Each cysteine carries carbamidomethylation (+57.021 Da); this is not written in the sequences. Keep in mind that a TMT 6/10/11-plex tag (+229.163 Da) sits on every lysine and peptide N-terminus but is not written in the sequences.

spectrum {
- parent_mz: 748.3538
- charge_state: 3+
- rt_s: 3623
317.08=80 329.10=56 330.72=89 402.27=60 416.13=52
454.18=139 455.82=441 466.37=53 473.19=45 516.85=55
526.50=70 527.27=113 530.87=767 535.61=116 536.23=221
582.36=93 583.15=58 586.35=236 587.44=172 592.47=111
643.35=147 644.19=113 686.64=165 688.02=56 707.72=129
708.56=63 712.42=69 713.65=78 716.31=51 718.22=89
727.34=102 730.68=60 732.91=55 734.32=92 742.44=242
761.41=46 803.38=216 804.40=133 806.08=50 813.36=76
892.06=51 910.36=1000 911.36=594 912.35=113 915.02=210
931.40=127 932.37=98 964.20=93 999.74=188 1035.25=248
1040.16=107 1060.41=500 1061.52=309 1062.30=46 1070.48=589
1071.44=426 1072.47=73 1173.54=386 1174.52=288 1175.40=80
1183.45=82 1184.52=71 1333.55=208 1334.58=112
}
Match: WGLGCQEICPACQHAAR (secure)
PTMs: only the fixed ones
Chemical formula: C91[13C]4H148N29[15N]O27S3
Explained intensity: 73%
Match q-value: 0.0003
Species: Homo sapiens
Fragment ions: 910.36 y8, 530.87 b7++, 911.36 y8 13C, 1070.48 y9, 1060.41 b7, 455.82 y8++, 1071.44 y9 13C, 1173.54 b8, 1061.52 b7 13C, 1174.52 b8 13C, 1035.25 b16++, 586.35 b3, 536.23 y9++, 803.38 b5, 1333.55 b9, 999.74 b15++, 643.35 b4, 454.18 y4, 804.40 b5 13C, 931.40 b6, 1334.58 b9 13C, 592.47 y10++, 964.20 b14++, 582.36 y5, 1183.45 y10, 317.08 y3, 813.36 y7, 1184.52 y10 13C, 416.13 b1, 716.31 b10++, 473.19 b2

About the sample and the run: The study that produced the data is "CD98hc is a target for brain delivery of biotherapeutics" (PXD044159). Source organism: Homo sapiens. The proteins underwent trypsin digestion. For these measurements the instrument was Orbitrap Fusion and fragmentation was done by CID. Fragments were measured at unit resolution, so match them within 0.5 m/z.